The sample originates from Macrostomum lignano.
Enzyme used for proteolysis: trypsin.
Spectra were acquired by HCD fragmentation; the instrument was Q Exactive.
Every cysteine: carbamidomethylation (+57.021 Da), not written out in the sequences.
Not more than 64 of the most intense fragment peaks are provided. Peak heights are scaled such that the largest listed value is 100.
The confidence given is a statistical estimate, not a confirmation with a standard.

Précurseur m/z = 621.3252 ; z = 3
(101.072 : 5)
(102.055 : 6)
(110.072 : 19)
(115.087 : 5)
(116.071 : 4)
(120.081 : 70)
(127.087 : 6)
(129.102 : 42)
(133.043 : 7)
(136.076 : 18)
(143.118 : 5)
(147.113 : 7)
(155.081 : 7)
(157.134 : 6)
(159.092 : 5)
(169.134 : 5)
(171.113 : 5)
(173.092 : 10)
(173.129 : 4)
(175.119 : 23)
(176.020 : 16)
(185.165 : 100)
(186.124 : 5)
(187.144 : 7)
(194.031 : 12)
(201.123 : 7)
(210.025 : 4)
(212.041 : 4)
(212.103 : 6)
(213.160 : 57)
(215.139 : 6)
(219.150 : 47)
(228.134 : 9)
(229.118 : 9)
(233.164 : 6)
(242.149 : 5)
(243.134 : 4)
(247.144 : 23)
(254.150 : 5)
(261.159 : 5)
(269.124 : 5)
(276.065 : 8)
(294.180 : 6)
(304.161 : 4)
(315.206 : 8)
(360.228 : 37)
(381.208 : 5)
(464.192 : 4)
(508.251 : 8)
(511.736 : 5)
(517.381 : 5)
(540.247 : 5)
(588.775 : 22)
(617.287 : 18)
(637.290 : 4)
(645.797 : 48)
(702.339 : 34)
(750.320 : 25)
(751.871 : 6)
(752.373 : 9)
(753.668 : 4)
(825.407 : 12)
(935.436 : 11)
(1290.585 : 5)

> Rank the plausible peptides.
VIFVLGGPGSGKGTQCER
Confidence: 99%

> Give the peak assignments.
a2: 185.165
imm F: 120.081
b2: 213.160
y13++: 645.797
internal-FV-CO: 219.150
b3: 360.228
y14++: 702.339
y6: 750.320
y1: 175.119
internal-FV: 247.144
y11++: 588.775
y12++: 617.287
y16++: 825.407
y8: 935.436
internal-LGG: 228.134
y15++ 13C: 752.373
imm C(cam): 133.043
internal-GP: 155.081
internal-GGP: 212.103
imm E: 102.055
internal-GP-CO: 127.087
internal-IF-CO: 233.164
y15++: 751.871
y10++: 540.247
y9++: 511.736
internal-LG: 171.113
internal-LG-CO: 143.118
imm Q: 101.072
internal-IF: 261.159
y13: 1290.585
internal-GK: 186.124
internal-GGPG: 269.124
y2: 304.161
y3: 464.192

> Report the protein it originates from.
adenylate kinase (BOX15_Mlig009333g1, A0A267DJU2), residues 12 to 29; number of other genes with the same peptide: 1.

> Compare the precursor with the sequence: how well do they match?
Theoretical m/z 621.3245; mass error +1.2 ppm.